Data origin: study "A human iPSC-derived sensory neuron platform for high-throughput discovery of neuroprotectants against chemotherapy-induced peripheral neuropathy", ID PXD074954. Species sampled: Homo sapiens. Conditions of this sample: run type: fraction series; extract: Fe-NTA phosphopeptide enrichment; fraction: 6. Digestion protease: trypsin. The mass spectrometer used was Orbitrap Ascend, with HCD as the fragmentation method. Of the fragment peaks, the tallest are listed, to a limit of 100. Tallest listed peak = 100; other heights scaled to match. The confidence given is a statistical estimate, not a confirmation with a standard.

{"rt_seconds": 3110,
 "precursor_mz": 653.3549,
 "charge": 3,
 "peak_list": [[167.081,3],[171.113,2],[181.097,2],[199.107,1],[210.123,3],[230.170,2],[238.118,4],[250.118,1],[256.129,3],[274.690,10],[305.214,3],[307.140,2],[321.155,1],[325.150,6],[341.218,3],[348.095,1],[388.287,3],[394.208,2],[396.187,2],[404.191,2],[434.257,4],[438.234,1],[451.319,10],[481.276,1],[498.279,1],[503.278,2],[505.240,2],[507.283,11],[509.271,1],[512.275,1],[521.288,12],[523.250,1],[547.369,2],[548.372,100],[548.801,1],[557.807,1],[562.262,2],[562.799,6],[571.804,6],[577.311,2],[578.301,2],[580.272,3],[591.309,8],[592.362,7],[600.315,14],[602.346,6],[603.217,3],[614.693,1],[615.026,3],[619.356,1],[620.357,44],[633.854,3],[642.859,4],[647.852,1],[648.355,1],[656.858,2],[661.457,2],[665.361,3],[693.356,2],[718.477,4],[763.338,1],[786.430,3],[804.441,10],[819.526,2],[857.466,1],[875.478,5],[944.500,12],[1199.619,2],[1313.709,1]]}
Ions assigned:
ion	m/z
y1+	451.319
y2+	548.372
y2++	274.690
y3+	661.457
y4+	718.477
y5+	819.526
b1+	434.257
b2+	521.288
b3+	620.357
b5+	804.441
b6+	875.478
b2-H2O+	503.278
b3-H2O+	602.346
b5-H2O+	786.430
b6-H2O+	857.466
b7-H3PO4+	944.500
b10-H3PO4+	1199.619
a3+	592.362
internal GI	171.113
internal PT-H2O	181.097
internal PT	199.107
internal PSA-H2O	238.118
internal PSA	256.129
whole tag	305.214
Best hit: [+304.2071]-ESVPSAS[+79.9663]PTGIPK[+304.2071] (0.98)
Modified residues: a TMTpro tag on the N-terminus, phosphorylation on S7 and a TMTpro tag on K13 | Chemical formula: C71[13C]14H143N16[15N]4O29P | Share of listed intensity explained: 66% | Backbone bonds with an ion: 10 of 12 | Order not shown by the fragments: P4-S5, S7-P8